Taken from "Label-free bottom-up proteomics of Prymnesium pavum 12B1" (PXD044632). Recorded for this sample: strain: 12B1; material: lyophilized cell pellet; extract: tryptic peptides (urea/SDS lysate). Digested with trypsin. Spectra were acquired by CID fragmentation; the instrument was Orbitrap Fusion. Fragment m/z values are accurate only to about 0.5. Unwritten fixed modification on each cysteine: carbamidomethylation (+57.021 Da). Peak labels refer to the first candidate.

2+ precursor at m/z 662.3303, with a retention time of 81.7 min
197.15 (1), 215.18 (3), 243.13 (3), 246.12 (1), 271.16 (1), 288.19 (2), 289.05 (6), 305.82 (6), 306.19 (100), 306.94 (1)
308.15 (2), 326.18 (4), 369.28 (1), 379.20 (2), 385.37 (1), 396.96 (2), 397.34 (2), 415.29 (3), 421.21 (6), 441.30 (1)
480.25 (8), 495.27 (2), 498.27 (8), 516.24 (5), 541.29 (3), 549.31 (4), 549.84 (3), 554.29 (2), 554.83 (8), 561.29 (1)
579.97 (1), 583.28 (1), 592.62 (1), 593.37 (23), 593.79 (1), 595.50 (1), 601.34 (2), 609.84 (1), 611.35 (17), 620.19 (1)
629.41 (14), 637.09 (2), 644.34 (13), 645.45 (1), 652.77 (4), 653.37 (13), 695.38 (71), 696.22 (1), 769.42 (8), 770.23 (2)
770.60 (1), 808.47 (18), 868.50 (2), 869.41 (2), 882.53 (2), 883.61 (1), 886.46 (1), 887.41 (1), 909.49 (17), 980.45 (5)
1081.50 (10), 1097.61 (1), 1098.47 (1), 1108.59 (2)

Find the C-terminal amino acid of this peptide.
Arginine, symbol R.

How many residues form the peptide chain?
It contains 11 residues.

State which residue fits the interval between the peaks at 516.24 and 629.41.
The match is leucine or isoleucine (L/I): gap 113.17, residue mass 113.08.

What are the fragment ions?
306.19 y2 +MR
695.38 y5 +PEY
808.47 y6 +L
909.49 y7 +T
980.45 y8 +A
1081.50 y9 +T
541.29 y9(2+)
243.13 b2 +EI
415.29 b4 +TA
516.24 b5 +T
629.41 b6 +L
288.19 y2-H2O
289.05 y2-NH3
326.18 b3-H2O
397.34 b4-H2O
498.27 b5-H2O
611.35 b6-H2O
215.18 a2
653.37 prec-H2O(2+)
696.22 y5+i

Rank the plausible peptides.
EITATLPEYMR [confident]

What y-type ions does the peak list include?
y2, y5, y6, y7, y8 and y9.

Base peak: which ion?
The signal at m/z 306.19 corresponds to y2, namely the last 2 residues (MR), charge 1+.

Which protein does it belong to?
Methyltransferase type 11 domain-containing protein (AB1Y20_001905, A0AB34J6E6), residues 335 to 345.